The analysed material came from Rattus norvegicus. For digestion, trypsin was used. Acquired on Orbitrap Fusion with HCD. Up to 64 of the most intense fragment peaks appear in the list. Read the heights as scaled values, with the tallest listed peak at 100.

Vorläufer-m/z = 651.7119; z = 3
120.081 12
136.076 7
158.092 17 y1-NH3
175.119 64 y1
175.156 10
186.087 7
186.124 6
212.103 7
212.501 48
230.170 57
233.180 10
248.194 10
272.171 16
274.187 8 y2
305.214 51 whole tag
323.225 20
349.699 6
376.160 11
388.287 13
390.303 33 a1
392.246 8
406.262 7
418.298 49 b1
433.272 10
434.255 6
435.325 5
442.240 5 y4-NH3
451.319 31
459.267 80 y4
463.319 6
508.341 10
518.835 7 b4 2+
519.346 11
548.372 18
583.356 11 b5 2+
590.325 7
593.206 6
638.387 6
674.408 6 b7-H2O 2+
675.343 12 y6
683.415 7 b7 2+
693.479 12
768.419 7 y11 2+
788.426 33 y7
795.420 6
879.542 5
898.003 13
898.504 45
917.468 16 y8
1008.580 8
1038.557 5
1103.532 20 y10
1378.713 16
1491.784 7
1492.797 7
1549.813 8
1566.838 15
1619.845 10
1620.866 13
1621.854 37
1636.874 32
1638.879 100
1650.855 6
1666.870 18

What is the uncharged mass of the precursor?
1952.114 Da, found by subtracting 1.00728 from the m/z and multiplying the difference by 3.

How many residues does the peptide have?
Residues: 12.

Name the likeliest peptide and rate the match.
[TMTpro]-IK[TMTpro]GEELSEANVR
Probability: 99%